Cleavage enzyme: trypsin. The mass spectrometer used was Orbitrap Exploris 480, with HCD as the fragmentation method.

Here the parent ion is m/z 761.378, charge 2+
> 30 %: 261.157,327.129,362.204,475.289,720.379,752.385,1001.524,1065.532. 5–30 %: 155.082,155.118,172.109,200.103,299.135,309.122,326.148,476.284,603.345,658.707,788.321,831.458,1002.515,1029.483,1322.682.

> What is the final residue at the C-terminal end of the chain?
K, that is, lysine.

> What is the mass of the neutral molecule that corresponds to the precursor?
The expression (m/z − 1.00728) × 2 evaluates to 1520.741 Da.

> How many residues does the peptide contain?
It has 14 residues.

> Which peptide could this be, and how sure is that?
QAGSISM[+15.9949]DLQLTNK
Estimated confidence: 0.90
Could also be: -

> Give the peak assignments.
y2 = 261.157, y3 = 362.204, y4 = 475.289, y5 = 603.345, y7 = 831.458, y9 = 1065.532, y12 = 1322.682, b2 = 200.103, y9-64 = 1001.524, b4-18 = 326.148, b4-17 = 327.129, b8-18 = 788.321, b10-18 = 1029.483, a2 = 172.109, precursor-18^2 = 752.385

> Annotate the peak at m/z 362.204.
m/z 362.204 is y3: the last 3 residues (TNK), charge 1+.

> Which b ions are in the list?
b2.

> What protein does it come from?
AP-1 complex subunit beta-1 (Ap1b1, O35643), residues 738 to 751.

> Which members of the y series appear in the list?
y2, y3, y4, y5, y7, y9 and y12.